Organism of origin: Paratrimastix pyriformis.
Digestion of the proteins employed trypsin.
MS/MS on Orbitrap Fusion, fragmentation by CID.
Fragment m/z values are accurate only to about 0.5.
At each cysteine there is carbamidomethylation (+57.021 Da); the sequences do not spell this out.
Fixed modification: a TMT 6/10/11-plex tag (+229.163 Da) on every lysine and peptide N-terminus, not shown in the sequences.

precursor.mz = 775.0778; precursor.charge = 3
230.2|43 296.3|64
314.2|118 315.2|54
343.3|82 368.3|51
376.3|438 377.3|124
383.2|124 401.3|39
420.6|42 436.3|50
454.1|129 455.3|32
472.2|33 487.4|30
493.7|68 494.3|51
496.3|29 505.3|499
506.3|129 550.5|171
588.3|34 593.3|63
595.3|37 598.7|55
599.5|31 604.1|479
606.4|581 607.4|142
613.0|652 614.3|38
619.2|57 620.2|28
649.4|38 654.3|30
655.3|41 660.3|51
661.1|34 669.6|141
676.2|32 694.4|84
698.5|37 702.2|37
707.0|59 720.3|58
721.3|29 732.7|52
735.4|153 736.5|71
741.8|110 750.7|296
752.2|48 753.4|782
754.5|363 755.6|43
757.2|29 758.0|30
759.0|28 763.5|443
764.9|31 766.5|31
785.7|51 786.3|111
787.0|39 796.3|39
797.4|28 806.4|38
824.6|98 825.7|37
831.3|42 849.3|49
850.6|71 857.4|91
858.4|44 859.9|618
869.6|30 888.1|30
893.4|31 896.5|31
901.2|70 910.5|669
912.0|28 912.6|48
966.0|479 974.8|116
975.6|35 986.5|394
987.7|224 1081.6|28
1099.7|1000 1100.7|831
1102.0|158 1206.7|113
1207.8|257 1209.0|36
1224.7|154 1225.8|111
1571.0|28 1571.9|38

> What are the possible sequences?
1) SLYTYELPTDSAFTEK - very high, 99%

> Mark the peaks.
y1 at 376.3 | y1 13C at 377.3 | y2-H2O at 487.4 | y2 at 505.3 | y2 13C at 506.3 | b7^2 at 550.5 | y3-H2O at 588.3 | y3 at 606.4 | y3 13C at 607.4 | y9^2 at 613.0 | b9^2 at 649.4 | y10^2 at 669.6 | b4 at 694.4 | b10^2 at 707.0 | y4-H2O at 735.4 | y4-H2O 13C at 736.5 | b11^2 at 750.7 | y4 at 753.4 | y4 13C at 754.5 | b12^2 at 786.3 | y5 at 824.6 | y5 13C at 825.7 | b5 at 857.4 | b5 13C at 858.4 | b13^2 at 859.9 | b15^2 at 974.8 | b6 at 986.5 | b6 13C at 987.7 | b7-H2O at 1081.6 | b7 at 1099.7 | b7 13C at 1100.7 | y9 at 1224.7 | y9 13C at 1225.8

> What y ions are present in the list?
y1, y2, y3, y4, y5, y9 and y10.